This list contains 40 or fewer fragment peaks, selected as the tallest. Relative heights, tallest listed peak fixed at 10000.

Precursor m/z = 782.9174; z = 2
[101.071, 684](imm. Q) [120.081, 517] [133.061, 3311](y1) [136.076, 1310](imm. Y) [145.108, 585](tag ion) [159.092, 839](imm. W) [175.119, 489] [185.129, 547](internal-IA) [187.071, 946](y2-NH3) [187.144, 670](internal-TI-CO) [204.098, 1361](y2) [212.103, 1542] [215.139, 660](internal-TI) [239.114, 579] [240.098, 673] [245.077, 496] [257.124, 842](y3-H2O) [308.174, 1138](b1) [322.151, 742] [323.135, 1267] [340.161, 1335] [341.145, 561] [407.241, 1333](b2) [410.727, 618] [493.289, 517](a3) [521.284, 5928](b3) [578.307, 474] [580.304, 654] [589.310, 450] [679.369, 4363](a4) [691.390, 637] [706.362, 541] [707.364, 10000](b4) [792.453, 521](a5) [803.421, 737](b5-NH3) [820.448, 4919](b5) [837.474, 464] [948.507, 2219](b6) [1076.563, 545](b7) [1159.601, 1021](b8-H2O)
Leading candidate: [+144.1021]-YVNWIQQTIAAN (secure, 99%)
Mods: an iTRAQ 4-plex tag on the N-terminus
Molecular formula: C69[13C]3H109N18[15N]O20
Precursor error: +2.2 ppm
Share of listed intensity explained: 79%
Backbone bonds with an ion: 9 of 11
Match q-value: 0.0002
Measured neutral mass: 1563.820 Da
Residues the ladder does not order: T8-A10

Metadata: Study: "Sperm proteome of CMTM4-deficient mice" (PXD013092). The sample was prepared from Mus musculus. Sample conditions: material: sperm; itraq mix: Cmtm4 knockout and wild type. Proteins were proteolysed with trypsin. Recorded on Q Exactive.